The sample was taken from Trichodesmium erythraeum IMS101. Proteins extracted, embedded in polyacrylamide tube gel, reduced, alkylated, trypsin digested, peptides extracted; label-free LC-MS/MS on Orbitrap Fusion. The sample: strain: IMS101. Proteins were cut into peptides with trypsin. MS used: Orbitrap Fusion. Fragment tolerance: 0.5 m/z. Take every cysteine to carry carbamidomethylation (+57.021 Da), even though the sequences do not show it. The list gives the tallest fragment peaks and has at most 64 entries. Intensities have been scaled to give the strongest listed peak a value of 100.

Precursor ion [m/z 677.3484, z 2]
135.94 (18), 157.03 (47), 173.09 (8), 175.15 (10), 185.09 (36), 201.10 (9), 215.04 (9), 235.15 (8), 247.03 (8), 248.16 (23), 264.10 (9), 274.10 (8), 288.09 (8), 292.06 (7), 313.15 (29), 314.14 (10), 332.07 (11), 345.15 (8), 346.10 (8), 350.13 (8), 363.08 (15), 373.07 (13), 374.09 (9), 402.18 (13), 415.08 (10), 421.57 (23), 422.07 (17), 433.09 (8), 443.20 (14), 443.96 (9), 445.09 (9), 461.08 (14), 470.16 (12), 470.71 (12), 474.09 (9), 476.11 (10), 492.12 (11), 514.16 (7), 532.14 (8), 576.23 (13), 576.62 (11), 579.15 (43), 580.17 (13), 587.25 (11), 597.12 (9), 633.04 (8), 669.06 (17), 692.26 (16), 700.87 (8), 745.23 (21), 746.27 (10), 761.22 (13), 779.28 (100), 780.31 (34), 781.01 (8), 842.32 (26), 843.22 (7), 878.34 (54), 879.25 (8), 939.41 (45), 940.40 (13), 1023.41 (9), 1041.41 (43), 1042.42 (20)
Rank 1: ALQYVSLSEDTK
ID confidence: confident, 99%
Next best: none
Mods: none | Chemical formula: C59H96N14O22 | Share of listed intensity explained: 51% | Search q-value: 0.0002 | Taxon: Trichodesmium erythraeum | Measured neutral mass: 1352.682 Da | Residues the ladder does not order: A1-L2, T11-K12
Peak assignments: y2 at 248.16; y3 at 363.08; y4 at 492.12; y5 at 579.15; y6 at 692.26; y7 at 779.28; y8 at 878.34; y9 at 1041.41; b2 at 185.09; b3 at 313.15; b4 at 476.11; y3-18 at 345.15; y4-18 at 474.09; y9-18 at 1023.41; a2 at 157.03; imm. Y at 135.94; y5 M+1 at 580.17; y7 M+1 at 780.31; y8 M+1 at 879.25; y9 M+1 at 1042.42